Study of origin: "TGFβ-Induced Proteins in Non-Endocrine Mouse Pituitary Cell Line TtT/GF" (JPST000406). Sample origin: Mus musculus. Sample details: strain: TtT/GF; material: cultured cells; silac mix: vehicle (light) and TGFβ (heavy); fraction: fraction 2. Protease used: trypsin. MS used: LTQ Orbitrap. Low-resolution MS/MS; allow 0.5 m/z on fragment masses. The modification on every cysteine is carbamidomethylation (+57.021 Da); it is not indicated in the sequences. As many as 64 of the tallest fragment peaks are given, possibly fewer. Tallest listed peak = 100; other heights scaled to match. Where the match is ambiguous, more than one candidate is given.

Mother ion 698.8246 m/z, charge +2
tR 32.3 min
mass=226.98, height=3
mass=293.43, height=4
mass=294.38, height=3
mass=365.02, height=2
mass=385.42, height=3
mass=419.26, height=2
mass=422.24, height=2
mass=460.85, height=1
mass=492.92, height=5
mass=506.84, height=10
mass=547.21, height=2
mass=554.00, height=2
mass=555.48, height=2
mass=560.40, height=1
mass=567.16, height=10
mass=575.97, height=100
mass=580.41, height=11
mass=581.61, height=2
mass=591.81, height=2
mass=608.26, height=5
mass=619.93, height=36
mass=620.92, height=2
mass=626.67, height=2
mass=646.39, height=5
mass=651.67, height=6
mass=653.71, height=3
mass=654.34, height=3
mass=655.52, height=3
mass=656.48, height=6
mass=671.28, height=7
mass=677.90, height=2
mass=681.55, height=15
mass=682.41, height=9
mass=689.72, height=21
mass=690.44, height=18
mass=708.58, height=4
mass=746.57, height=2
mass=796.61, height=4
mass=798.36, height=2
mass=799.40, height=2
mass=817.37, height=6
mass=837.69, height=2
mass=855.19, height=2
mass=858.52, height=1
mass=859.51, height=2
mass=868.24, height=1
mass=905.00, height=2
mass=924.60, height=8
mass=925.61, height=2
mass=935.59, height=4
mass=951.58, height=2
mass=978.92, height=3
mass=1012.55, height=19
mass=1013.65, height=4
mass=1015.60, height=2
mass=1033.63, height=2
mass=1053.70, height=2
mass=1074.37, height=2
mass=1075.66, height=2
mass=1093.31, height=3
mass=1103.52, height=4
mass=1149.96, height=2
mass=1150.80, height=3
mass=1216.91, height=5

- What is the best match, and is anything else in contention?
  MDPESEGASQALR[+6.0201], 0.99

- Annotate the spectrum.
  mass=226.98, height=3 ?
mass=293.43, height=4 ?
mass=294.38, height=3 ?
mass=365.02, height=2 ?
mass=385.42, height=3 ?
mass=419.26, height=2 ?
mass=422.24, height=2 ?
mass=460.85, height=1 ?
mass=492.92, height=5 ?
mass=506.84, height=10 ?
mass=547.21, height=2 ?
mass=554.00, height=2 ?
mass=555.48, height=2 ?
mass=560.40, height=1 ?
mass=567.16, height=10 y11-18^2
mass=575.97, height=100 y11^2
mass=580.41, height=11 y5
mass=581.61, height=2 ?
mass=591.81, height=2 ?
mass=608.26, height=5 ?
mass=619.93, height=36 ?
mass=620.92, height=2 ?
mass=626.67, height=2 ?
mass=646.39, height=5 ?
mass=651.67, height=6 y6
mass=653.71, height=3 ?
mass=654.34, height=3 ?
mass=655.52, height=3 ?
mass=656.48, height=6 ?
mass=671.28, height=7 b6-18
mass=677.90, height=2 ?
mass=681.55, height=15 ?
mass=682.41, height=9 ?
mass=689.72, height=21 p-18^2
mass=690.44, height=18 ?
mass=708.58, height=4 y7
mass=746.57, height=2 ?
mass=796.61, height=4 ?
mass=798.36, height=2 ?
mass=799.40, height=2 ?
mass=817.37, height=6 b8
mass=837.69, height=2 y8
mass=855.19, height=2 ?
mass=858.52, height=1 ?
mass=859.51, height=2 ?
mass=868.24, height=1 ?
mass=905.00, height=2 ?
mass=924.60, height=8 y9
mass=925.61, height=2 y9 isotope
mass=935.59, height=4 ?
mass=951.58, height=2 ?
mass=978.92, height=3 ?
mass=1012.55, height=19 ?
mass=1013.65, height=4 ?
mass=1015.60, height=2 b10-17
mass=1033.63, height=2 ?
mass=1053.70, height=2 y10
mass=1074.37, height=2 ?
mass=1075.66, height=2 ?
mass=1093.31, height=3 ?
mass=1103.52, height=4 b11
mass=1149.96, height=2 ?
mass=1150.80, height=3 y11
mass=1216.91, height=5 ?

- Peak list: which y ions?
  y5, y6, y7, y8, y9, y10 and y11.

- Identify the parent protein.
  Pre-B-cell leukemia transcription factor-interacting protein 1 (Pbxip1, Q3TVI8), residues 30 to 42.